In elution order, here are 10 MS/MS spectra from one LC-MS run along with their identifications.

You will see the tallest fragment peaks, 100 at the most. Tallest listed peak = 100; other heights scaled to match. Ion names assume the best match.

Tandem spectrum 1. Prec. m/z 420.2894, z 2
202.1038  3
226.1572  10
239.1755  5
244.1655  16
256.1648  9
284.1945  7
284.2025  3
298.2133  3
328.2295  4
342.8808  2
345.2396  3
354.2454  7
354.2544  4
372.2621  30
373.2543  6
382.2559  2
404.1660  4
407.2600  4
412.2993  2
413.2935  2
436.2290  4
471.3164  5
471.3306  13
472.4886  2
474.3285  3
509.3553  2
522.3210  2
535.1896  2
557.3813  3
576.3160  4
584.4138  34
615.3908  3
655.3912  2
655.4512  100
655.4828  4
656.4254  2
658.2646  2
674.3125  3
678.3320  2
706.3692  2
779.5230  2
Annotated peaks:
| m/z | ion |
|---|---|
| 655.4512 | y6 |
| 584.4138 | y5 |
| 372.2621 | y3 |
| 244.1655 | y2 |
| 471.3306 | y4 |
| 226.1572 | y2-H2O |
| 256.1648 | b3 |
| 284.1945 | y5-NH3²⁺ |
| 328.2295 | y6²⁺ |
| 298.2133 | IAL internal |
Match: AIALVKPK
Confidence: 0.99
Molecular formula: C40H74N10O9 | Protein match: Type-4 uracil-DNA glycosylase (CCNA_01394, A0A0H3C7U1) | Neutral mass: 838.564 Da

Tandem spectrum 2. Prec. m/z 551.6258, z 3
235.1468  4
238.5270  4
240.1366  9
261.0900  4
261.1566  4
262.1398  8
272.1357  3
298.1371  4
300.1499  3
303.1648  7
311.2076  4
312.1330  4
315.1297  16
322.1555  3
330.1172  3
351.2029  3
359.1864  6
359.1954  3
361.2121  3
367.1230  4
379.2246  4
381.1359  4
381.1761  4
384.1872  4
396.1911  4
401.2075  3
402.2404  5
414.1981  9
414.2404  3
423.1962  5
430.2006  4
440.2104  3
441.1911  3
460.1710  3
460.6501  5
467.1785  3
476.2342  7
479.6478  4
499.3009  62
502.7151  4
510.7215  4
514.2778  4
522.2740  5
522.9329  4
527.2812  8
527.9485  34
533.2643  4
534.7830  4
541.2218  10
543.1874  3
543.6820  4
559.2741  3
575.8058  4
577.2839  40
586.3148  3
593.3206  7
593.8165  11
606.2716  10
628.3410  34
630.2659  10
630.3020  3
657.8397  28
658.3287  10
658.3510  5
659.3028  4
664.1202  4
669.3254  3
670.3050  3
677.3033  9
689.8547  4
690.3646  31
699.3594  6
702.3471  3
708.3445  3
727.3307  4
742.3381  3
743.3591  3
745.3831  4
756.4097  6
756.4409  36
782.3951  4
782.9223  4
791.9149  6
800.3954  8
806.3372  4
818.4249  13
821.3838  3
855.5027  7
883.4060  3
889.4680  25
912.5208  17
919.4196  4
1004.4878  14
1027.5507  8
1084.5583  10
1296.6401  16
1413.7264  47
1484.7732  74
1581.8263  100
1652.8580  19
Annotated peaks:
| m/z | ion |
|---|---|
| 1581.8263 | y15 |
| 1484.7732 | y14 |
| 499.3009 | y4 |
| 1413.7264 | y13 |
| 756.4409 | y6 |
| 527.9485 | y15³⁺ |
| 628.3410 | y5 |
| 657.8397 | y12²⁺ |
| 1652.8580 | p |
| 912.5208 | y8 |
| 1296.6401 | y12-H2O |
| 1084.5583 | y10 |
| 240.1366 | b3 |
| 1027.5507 | y9 |
| 855.5027 | y7 |
| 593.3206 | y11²⁺ |
| 402.2404 | y3 |
| 514.2778 | y9²⁺ |
| 782.3951 | y15-H2O²⁺ |
| 272.1357 | y2-NH3 |
Match: APAVETGDGVKEPLNR
Confidence: 0.99
Molecular formula: C70H117N21O25 | Protein match: Peptidoglycan-associated outer membrane lipoprotein (CCNA_00784, A0A0H3C7T2) | Neutral mass: 1651.856 Da

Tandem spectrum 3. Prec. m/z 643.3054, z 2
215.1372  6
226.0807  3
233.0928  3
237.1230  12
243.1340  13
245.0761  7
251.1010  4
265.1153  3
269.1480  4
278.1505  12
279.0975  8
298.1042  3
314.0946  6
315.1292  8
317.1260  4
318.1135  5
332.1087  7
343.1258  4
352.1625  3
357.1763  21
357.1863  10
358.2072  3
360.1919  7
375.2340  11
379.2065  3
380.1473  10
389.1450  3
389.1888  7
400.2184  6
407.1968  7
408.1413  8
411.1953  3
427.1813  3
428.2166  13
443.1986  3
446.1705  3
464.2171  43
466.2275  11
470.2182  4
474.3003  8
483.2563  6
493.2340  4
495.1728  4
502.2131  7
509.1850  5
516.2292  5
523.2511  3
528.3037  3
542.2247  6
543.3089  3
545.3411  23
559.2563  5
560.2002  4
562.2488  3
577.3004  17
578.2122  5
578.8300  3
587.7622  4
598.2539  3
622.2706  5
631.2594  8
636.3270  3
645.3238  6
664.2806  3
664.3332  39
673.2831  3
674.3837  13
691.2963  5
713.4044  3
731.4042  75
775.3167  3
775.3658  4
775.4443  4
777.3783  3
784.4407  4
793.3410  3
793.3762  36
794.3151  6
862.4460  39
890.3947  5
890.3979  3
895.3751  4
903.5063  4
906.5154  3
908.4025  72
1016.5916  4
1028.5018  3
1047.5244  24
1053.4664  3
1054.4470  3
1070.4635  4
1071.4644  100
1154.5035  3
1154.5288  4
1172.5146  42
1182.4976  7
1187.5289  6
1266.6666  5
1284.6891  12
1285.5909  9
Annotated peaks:
| m/z | ion |
|---|---|
| 1071.4644 | y9 |
| 908.4025 | y8 |
| 464.2171 | y4 |
| 1172.5146 | y10 |
| 664.3332 | y6 |
| 793.3762 | y7 |
| 577.3004 | y5 |
| 278.1505 | y2 |
| 380.1473 | TYD internal |
| 1285.5909 | p |
| 279.0975 | YD internal |
| 408.1413 | YDE internal |
| 407.1968 | y3 |
| 389.1888 | y3-H2O |
| 360.1919 | b3-H2O |
| 332.1087 | DES internal |
| 245.0761 | DE internal |
| 215.1372 | b2 |
| 622.2706 | b5 |
| 318.1135 | GEM internal |
| 691.2963 | b6-H2O |
| 509.1850 | TYDE internal |
| 890.3947 | y8-H2O |
| 251.1010 | YD-CO internal |
| 495.1728 | YDES internal |
| 775.3658 | y7-H2O |
| 493.2340 | b4 |
| 1154.5035 | y10-H2O |
| 1054.4470 | y9-NH3 |
Match: ITYDESIGEMK
Confidence: 0.99
Molecular formula: C55H88N12O21S | Protein match: Bacterioferritin (CCNA_03371, A0A0H3CC54) | Neutral mass: 1284.596 Da

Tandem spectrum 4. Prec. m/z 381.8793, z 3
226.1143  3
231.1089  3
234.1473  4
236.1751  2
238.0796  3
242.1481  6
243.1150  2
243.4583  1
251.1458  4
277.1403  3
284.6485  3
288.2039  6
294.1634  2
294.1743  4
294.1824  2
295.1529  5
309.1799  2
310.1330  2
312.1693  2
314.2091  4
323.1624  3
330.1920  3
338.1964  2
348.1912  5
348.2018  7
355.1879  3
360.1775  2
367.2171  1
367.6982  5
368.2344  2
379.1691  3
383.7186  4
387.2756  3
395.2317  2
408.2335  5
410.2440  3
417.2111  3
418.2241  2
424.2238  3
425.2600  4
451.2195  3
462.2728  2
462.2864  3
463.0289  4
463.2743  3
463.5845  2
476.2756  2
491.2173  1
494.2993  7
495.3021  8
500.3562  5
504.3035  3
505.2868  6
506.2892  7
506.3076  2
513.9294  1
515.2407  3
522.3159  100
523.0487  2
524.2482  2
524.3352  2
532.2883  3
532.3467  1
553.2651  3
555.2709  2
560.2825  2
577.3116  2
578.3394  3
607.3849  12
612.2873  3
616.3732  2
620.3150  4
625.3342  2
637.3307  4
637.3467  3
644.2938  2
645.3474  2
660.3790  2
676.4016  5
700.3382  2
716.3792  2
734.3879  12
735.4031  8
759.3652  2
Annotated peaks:
| m/z | ion |
|---|---|
| 522.3159 | y4 |
| 734.3879 | y6 |
| 348.2018 | PLH internal |
| 505.2868 | y4-NH3 |
| 367.6982 | y6²⁺ |
| 295.1529 | y2-NH3 |
| 408.2335 | y3-NH3 |
| 425.2600 | y3 |
| 620.3150 | y5-NH3 |
| 637.3467 | y5 |
| 410.2440 | b5 |
| 504.3035 | y4-H2O |
| 560.2825 | PDPLH internal |
| 716.3792 | y6-H2O |
Match: AGAPLPDPLHR
Confidence: 0.90
Molecular formula: C51H82N16O14 | Protein match: Peptide methionine sulfoxide reductase MsrB (msrB, B8GY23) | Neutral mass: 1142.616 Da

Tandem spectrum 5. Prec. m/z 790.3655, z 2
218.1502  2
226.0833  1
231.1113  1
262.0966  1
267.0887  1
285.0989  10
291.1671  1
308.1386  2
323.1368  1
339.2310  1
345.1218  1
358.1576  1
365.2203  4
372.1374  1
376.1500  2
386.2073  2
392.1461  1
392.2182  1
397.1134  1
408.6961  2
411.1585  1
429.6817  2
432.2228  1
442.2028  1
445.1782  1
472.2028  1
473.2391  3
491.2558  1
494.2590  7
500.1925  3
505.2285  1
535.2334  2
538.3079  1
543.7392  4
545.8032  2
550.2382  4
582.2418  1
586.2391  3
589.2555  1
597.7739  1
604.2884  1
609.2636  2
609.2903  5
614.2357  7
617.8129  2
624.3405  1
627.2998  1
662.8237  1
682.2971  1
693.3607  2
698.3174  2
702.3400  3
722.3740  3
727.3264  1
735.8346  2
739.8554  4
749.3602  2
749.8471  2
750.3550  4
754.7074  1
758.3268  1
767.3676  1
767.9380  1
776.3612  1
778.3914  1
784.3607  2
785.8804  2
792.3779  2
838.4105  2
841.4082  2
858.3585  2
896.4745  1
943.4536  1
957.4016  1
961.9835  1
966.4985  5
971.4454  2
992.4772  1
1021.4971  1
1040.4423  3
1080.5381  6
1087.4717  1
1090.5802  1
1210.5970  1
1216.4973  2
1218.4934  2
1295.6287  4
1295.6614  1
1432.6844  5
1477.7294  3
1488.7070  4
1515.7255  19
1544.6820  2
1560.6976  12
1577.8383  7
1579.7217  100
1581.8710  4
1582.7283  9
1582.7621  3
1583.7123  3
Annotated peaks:
| m/z | ion |
|---|---|
| 1579.7217 | p |
| 285.0989 | b2 |
| 614.2357 | b5 |
| 494.2590 | y4 |
| 1080.5381 | y9 |
| 966.4985 | y8 |
| 1432.6844 | y12 |
| 609.2903 | y5 |
| 1295.6287 | y11 |
| 365.2203 | y3 |
| 543.7392 | b9²⁺ |
| 550.2382 | b5-CH4SO |
| 586.2391 | a5 |
| 722.3740 | y6 |
| 500.1925 | b4 |
| 473.2391 | PFLD internal |
| 218.1502 | y2 |
| 308.1386 | b3-CH4SO |
| 429.6817 | b7²⁺ |
| 971.4454 | b8 |
| 858.3585 | b7 |
| 267.0887 | b2-H2O |
| 372.1374 | b3 |
| 392.1461 | DEF internal |
| 943.4536 | a8 |
| 505.2285 | FLDE internal |
Match: M[+15.9949]HSQNPFLDEFAK
Confidence: 0.99
Molecular formula: C70H102N18O22S | Protein match: BMFP membrane fusogenic protein (CCNA_00526, A0A0H3C618) | Neutral mass: 1578.716 Da

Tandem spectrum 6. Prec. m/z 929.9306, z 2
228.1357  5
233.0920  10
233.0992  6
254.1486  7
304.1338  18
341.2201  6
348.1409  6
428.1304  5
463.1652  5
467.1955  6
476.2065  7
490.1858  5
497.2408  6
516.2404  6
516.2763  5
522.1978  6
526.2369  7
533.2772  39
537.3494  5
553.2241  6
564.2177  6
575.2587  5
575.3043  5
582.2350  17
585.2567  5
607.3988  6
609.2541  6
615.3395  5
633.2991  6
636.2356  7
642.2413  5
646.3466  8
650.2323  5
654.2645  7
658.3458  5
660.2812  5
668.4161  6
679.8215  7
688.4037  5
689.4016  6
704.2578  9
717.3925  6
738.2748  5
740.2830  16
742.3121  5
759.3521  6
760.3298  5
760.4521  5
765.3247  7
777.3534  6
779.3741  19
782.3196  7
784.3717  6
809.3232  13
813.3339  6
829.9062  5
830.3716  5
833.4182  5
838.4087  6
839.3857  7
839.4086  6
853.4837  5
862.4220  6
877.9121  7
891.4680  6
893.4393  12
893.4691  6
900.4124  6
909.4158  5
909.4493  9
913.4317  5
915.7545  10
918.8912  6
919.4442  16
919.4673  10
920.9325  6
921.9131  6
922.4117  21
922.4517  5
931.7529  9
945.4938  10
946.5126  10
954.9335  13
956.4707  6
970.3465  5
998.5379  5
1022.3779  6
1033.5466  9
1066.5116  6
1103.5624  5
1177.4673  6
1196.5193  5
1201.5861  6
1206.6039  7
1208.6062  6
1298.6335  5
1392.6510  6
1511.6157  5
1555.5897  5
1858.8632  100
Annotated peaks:
| m/z | ion |
|---|---|
| 533.2772 | y5 |
| 922.4117 | b9-H2O |
| 304.1338 | b3 |
| 740.2830 | b7 |
| 919.4442 | y9 |
| 809.3232 | b8-H2O |
| 233.0920 | b2 |
| 646.3466 | y6 |
| 1206.6039 | y12 |
| 717.3925 | y7 |
| 920.9325 | p-H2O²⁺ |
| 1392.6510 | y14 |
| 516.2404 | y5-NH3 |
| 564.2177 | b5-H2O |
| 467.1955 | b4 |
Match: TMAYDASSLSDAISEAAR
Confidence: 0.99
Molecular formula: C76H123N21O31S | Protein match: methylated-DNA--[protein]-cysteine S-methyltransferase (CCNA_03845, A0A0H3CEI2) | Neutral mass: 1857.847 Da

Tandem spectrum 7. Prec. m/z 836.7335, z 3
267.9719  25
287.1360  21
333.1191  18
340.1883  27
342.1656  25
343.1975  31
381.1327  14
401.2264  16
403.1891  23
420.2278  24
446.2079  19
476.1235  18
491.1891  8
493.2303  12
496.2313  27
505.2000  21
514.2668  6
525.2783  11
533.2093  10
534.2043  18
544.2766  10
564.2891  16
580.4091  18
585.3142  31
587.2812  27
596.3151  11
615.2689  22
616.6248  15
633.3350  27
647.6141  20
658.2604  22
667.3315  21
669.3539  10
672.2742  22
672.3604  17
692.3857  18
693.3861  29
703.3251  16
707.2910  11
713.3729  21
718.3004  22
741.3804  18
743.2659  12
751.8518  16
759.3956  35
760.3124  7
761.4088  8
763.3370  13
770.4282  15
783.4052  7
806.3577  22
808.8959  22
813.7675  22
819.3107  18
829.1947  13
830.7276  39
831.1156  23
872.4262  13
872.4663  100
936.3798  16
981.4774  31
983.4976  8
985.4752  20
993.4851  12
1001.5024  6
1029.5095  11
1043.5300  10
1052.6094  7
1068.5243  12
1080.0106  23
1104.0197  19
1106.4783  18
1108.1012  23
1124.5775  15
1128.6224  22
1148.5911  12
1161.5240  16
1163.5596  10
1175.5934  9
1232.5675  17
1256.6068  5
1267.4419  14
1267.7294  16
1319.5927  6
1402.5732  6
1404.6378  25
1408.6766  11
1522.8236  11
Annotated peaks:
| m/z | ion |
|---|---|
| 872.4663 | y8 |
| 830.7276 | p-H2O³⁺ |
| 633.3350 | y5 |
| 1404.6378 | y13 |
| 420.2278 | y3 |
| 615.2689 | b7 |
| 1104.0197 | y21-NH3²⁺ |
| 1232.5675 | y11 |
| 1161.5240 | y10 |
| 983.4976 | y9-H2O |
| 1001.5024 | y9 |
Match: GGVASQDFSAAIATAC[+57.0215]EPAANVWSK
Confidence: 0.90
Molecular formula: C108H166N30O37S | Protein match: Chromosomal replication initiator protein DnaA (dnaA, B8GWW5) | Neutral mass: 2507.179 Da

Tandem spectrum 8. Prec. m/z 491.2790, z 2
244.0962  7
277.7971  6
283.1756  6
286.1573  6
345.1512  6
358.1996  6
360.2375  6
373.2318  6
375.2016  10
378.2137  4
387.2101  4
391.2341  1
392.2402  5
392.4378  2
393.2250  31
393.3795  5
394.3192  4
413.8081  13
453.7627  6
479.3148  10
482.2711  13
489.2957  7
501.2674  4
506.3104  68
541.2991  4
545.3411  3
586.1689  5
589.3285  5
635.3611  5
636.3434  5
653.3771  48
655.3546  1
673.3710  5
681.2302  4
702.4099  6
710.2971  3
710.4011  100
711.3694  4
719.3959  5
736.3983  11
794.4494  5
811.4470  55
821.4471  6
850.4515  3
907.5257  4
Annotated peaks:
| m/z | ion |
|---|---|
| 710.4011 | y6 |
| 506.3104 | y4 |
| 811.4470 | y7 |
| 653.3771 | y5 |
| 393.2250 | y3 |
| 482.2711 | p-H2O²⁺ |
| 736.3983 | b7 |
| 453.7627 | y8-H2O²⁺ |
| 636.3434 | y5-NH3 |
| 589.3285 | b6 |
Match: GLTGFIFAR
Confidence: 0.99
Molecular formula: C47H72N12O11 | Protein match: Major facilitator superfamily transporter (CCNA_01576, A0A0H3C8B3) | Neutral mass: 980.543 Da

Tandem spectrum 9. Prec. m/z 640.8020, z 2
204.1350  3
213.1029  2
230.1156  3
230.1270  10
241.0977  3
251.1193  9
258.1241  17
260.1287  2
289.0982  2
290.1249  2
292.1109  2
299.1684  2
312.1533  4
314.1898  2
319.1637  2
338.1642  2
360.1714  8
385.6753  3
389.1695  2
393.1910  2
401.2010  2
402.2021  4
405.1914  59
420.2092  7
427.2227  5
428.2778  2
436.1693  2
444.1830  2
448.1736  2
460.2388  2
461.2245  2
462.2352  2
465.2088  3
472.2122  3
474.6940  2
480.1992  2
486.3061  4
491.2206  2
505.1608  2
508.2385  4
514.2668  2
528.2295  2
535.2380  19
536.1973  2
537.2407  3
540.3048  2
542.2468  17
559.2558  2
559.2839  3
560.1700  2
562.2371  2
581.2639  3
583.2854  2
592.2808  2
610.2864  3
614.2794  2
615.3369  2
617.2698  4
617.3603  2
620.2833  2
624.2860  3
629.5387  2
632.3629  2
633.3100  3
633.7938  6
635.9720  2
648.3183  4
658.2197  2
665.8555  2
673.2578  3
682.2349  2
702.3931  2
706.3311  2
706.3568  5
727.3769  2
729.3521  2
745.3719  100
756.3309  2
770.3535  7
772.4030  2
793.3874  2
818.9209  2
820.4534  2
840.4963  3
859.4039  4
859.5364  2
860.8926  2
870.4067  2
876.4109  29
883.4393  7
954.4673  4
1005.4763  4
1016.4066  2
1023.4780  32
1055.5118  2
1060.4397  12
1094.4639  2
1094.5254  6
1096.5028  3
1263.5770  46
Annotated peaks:
| m/z | ion |
|---|---|
| 745.3719 | y7 |
| 405.1914 | b3 |
| 1023.4780 | y9 |
| 876.4109 | y8 |
| 535.2380 | y5 |
| 542.2468 | PLDTD internal |
| 258.1241 | b2 |
| 230.1270 | a2 |
| 420.2092 | y4 |
| 1094.5254 | y10 |
| 648.3183 | y6 |
| 1005.4763 | y9-H2O |
| 402.2021 | y4-H2O |
| 204.1350 | y2 |
| 319.1637 | y3 |
Match: WAFMPLDTDGK
Confidence: 0.99
Molecular formula: C59H85N13O17S | Protein match: Phosphoglucomutase (CCNA_00083, A0A0H3C2P3) | Neutral mass: 1279.589 Da

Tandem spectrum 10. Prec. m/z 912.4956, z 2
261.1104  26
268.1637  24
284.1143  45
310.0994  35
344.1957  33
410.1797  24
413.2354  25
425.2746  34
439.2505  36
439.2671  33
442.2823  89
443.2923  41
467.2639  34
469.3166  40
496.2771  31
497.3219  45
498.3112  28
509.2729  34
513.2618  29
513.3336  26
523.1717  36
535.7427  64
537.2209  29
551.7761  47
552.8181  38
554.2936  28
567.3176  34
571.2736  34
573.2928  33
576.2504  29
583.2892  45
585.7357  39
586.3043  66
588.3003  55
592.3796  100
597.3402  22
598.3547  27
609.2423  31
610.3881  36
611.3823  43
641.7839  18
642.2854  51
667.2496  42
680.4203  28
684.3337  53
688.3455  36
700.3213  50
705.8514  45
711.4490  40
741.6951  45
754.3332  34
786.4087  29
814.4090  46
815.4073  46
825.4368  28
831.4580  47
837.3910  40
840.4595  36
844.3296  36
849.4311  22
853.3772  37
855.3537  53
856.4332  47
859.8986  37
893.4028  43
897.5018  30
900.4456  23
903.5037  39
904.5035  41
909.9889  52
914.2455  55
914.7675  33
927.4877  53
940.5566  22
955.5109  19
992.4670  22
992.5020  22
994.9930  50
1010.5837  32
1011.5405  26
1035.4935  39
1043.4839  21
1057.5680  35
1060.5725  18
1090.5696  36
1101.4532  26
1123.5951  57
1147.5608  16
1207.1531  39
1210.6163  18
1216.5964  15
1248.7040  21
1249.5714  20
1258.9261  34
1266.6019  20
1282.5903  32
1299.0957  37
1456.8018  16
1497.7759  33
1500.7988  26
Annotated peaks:
| m/z | ion |
|---|---|
| 592.3796 | b7-H2O |
| 442.2823 | y4 |
| 927.4877 | y9 |
| 814.4090 | y8 |
| 815.4073 | y8 isotope |
| 711.4490 | b8 |
| 903.5037 | p-H2O²⁺ |
| 610.3881 | b7 |
| 1497.7759 | y15 |
| 1010.5837 | b11 |
| 897.5018 | b10 |
| 554.2936 | y5-NH3 |
| 825.4368 | y17-H2O²⁺ |
Match: GVGIGLITADIGDAEPAVR
Confidence: 0.90
Molecular formula: C79H134N22O27 | Protein match: LysR-family transcriptional regulator (CCNA_02437, A0A0H3C926) | Neutral mass: 1822.977 Da

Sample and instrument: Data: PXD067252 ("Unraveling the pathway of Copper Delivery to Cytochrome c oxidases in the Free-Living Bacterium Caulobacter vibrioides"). Species of origin: Caulobacter vibrioides NA1000. Recorded for this sample: strain: NA1000; material: whole cells. Digestion: trypsin. The instrument in this experiment was timsTOF Pro.